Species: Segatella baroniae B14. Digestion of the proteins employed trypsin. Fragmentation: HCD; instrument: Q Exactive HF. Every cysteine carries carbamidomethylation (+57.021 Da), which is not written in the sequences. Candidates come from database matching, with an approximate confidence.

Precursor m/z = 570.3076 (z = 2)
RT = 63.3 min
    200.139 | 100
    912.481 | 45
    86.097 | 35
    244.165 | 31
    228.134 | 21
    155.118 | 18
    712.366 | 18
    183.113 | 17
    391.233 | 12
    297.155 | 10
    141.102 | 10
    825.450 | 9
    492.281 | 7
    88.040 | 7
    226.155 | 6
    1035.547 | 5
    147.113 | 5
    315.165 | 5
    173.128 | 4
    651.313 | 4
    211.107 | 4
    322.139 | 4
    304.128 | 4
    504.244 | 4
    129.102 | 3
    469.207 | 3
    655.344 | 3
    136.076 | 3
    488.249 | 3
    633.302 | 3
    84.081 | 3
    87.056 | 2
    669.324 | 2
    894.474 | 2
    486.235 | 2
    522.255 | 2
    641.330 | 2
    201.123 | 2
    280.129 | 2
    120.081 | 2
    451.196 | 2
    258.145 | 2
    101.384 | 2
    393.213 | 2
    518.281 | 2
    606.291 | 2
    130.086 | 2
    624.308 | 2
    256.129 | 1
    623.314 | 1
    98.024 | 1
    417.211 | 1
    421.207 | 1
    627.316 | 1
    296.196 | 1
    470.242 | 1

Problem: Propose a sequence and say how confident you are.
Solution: NISLGYTFPK (firm)

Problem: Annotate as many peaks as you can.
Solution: 84.08 -> Imm-K-NH3, 86.10 -> Imm-L/I, 87.06 -> a(1)+, 120.08 -> Imm-F, 129.10 -> y(1)-H2O+, 130.09 -> y(1)-NH3+, 136.08 -> Imm-Y, 147.11 -> y(1)+, 173.13 -> int(IS-CO), 183.11 -> int(IS-H2O), 200.14 -> a(2)+, 201.12 -> int(IS), 211.11 -> b(2)-NH3+, 226.16 -> y(2)-H2O+, 228.13 -> b(2)+, 244.17 -> y(2)+, 258.15 -> int(SLG), 297.16 -> b(3)-H2O+, 304.13 -> int(GYT-H2O), 315.17 -> b(3)+, 322.14 -> int(GYT), 391.23 -> y(3)+, 421.21 -> int(SLGY), 469.21 -> int(GYTF), 492.28 -> y(4)+, 655.34 -> y(5)+, 712.37 -> y(6)+, 825.45 -> y(7)+, 894.47 -> y(8)-H2O+, 912.48 -> y(8)+